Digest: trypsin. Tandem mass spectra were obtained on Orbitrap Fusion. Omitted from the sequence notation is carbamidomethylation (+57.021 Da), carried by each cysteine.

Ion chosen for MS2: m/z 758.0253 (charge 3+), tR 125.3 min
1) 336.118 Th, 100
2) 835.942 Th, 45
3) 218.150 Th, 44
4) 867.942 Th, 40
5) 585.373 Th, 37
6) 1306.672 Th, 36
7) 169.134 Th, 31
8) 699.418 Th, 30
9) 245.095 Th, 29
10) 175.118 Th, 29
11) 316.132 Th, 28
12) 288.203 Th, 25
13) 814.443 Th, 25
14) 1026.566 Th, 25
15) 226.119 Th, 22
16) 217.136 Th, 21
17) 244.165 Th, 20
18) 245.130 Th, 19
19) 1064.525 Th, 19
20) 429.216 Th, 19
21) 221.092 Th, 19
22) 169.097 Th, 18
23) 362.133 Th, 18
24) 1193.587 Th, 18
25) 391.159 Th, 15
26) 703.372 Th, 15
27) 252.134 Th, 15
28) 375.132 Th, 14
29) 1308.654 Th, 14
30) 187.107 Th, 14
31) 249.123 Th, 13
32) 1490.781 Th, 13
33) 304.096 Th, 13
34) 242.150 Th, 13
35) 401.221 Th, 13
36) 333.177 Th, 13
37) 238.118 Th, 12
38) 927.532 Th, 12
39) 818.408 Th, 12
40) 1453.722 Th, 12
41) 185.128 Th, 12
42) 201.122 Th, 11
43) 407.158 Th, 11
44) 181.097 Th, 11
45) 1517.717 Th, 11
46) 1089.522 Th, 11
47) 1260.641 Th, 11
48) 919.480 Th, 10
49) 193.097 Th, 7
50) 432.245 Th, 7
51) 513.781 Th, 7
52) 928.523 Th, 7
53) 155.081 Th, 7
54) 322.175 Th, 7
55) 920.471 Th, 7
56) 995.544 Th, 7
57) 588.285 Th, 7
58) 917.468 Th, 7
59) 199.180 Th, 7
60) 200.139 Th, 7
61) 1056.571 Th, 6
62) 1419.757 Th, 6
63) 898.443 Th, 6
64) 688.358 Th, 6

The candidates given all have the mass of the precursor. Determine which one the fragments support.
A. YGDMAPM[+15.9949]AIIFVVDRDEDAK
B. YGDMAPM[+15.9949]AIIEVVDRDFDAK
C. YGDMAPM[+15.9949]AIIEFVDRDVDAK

Choice C (YGDMAPM[+15.9949]AIIEFVDRDVDAK).

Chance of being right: 98%
Assignments:
ion	m/z
a2	193.097
y2-H2O	200.139
y2-NH3	201.122
y2	218.150
b2	221.092
internal GDM	304.096
internal APM[+15.9949]	316.132
y3	333.177
b3	336.118
internal GDMA	375.132
internal PM[+15.9949]AI	429.216
y4	432.245
y10-H2O²⁺	588.285
y6	703.372
y7	818.408
y15-CH4SO²⁺	835.942
y15²⁺	867.942
y8	917.468
y9	1064.525
y10	1193.587
y11	1306.672
y12	1419.757
y13	1490.781